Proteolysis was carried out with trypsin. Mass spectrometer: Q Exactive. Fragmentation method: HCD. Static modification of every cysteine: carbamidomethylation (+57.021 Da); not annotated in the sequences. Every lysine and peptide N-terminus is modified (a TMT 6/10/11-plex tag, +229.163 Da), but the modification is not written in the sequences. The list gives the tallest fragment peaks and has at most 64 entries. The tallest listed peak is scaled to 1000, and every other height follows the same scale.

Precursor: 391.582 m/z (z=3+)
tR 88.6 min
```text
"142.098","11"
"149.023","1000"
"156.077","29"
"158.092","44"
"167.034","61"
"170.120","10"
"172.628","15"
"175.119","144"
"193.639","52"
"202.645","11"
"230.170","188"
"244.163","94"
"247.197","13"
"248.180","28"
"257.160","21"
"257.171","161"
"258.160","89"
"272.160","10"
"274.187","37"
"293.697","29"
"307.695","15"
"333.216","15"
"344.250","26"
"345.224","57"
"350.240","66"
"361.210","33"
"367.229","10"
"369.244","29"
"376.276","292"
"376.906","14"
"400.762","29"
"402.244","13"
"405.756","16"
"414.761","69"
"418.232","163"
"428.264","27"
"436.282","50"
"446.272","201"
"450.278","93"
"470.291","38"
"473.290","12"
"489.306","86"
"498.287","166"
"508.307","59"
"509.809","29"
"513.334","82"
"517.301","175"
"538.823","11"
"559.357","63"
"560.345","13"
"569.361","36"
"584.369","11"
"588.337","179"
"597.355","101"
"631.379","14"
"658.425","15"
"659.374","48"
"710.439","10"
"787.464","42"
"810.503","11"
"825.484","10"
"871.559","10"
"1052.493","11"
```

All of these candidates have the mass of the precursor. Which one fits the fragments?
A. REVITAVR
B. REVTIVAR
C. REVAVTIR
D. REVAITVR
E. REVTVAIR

It is A, REVITAVR.

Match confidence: firm
Assigned peaks: 446.272 y4; 230.170 whole tag; 498.287 b2-NH3; 175.119 y1; 597.355 b3-NH3; 450.278 b6++; 258.160 b2++; 414.761 b5++; 559.357 y5; 345.224 y3; 193.639 b1++; 158.092 y1-NH3; 787.464 y7; 274.187 y2; 428.264 y4-H2O; 257.160 y2-NH3; 405.756 b5-H2O++; 658.425 y6; 307.695 b3++; 810.503 b5-H2O; 710.439 b4-NH3; 272.160 internal-TAV